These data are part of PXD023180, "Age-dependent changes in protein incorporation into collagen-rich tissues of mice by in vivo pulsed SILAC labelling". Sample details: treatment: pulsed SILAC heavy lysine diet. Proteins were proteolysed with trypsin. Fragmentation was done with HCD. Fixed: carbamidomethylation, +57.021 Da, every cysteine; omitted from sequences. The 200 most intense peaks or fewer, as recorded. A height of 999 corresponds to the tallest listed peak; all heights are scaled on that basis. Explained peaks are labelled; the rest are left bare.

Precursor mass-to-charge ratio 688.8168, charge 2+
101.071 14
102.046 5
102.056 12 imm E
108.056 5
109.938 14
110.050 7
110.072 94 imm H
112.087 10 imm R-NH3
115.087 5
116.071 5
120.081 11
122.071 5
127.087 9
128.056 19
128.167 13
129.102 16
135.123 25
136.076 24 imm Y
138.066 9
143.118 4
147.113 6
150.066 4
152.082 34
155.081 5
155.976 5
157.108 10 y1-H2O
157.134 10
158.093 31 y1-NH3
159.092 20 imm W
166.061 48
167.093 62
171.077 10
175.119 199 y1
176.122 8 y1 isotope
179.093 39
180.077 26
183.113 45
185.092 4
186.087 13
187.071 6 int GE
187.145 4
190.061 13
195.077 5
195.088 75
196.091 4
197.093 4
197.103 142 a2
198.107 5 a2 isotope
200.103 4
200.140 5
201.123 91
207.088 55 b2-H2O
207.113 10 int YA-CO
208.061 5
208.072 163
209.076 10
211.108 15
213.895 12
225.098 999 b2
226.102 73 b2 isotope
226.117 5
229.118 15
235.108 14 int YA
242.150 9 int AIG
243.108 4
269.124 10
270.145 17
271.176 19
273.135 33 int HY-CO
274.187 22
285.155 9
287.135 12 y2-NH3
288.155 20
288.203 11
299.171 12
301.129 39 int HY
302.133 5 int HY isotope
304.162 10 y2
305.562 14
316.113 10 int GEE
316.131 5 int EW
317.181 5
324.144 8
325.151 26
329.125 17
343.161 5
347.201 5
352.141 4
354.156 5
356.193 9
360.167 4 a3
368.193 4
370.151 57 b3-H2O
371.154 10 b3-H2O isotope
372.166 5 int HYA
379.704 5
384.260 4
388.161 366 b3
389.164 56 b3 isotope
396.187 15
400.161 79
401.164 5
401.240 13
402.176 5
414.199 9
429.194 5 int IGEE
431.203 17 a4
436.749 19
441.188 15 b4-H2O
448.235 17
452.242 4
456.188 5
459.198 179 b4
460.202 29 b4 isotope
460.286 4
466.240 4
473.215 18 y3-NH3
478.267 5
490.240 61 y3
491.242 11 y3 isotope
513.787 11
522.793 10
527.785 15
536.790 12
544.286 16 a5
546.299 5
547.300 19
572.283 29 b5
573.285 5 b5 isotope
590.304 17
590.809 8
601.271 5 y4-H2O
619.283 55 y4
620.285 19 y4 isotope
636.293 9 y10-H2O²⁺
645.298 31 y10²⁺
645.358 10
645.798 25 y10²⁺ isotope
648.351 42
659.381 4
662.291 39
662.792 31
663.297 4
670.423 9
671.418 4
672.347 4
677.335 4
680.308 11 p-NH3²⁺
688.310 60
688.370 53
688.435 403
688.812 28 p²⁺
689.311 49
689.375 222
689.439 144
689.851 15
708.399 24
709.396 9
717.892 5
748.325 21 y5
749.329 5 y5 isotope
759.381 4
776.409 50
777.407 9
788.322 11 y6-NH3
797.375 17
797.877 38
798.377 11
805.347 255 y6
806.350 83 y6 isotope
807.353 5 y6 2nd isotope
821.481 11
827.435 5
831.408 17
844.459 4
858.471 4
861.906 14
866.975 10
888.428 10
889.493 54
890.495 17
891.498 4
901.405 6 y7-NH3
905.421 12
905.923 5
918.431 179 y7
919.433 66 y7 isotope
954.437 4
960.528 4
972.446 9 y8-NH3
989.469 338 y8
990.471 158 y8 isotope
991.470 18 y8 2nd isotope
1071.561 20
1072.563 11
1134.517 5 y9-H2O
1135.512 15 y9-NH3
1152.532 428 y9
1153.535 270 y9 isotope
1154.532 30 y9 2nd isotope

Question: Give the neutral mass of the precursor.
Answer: 1375.619 Da, where the mass equals 2 times (m/z − 1.00728).

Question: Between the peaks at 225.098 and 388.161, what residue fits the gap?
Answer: The gap amounts to 163.063; the matching residue is tyrosine (Y) at residue mass 163.063.

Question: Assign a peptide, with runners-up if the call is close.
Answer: SHYAIGEEWER (secure, 99%)